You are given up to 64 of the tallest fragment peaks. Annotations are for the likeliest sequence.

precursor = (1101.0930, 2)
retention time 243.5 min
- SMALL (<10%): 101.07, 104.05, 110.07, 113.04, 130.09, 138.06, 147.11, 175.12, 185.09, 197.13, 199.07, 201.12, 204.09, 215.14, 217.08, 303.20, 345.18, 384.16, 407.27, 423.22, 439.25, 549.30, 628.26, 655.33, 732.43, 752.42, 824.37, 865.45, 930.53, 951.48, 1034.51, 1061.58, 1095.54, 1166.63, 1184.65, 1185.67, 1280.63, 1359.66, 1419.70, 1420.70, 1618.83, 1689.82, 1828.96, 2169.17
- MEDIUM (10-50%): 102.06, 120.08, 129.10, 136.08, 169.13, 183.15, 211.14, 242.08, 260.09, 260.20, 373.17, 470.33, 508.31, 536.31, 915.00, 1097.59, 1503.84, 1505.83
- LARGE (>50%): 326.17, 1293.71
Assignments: {"y1+ +K": 147.11, "y2+ +L": 260.20, "y4+ +PL": 470.33, "y10+": 1097.59, "y10++": 549.30, "y12+ +PV": 1293.71, "y14+ +PL": 1503.84, "y14++": 752.42, "y17++ +PLD": 915.00, "b2+ +(carb)-SE": 260.09, "b3+ +L": 373.17, "y1-H2O+": 129.10, "y1-NH3+": 130.09, "b2-H2O+": 242.08, "a3+": 345.18, "internal-PLD": 326.17, "internal-PLPV": 407.27, "internal-PLDP": 423.22, "internal-LPLD": 439.25, "internal-PLDPL": 536.31, "internal-PTEEGN": 628.26, "imm. E": 102.06}
ID: (carb)-SELPLDPLPVPTEEGNPLLK
Assignment confidence: 0.90
Other possibilities: none
PTMs: carbamylation on the N-terminus; Share of listed intensity explained: 60%; Backbone bonds with an ion: 8 of 19; Organism: Homo sapiens; Observed mass: 2200.171 Da; Order not shown by the fragments: S1-E2, P4-D6, P7-L8, P9-V10, P11-N16, P17-L18

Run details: The sample was taken from Homo sapiens. Recorded for this sample: material: cell line; strain: IGROV1. The digest was prepared with trypsin. Fragmentation by HCD.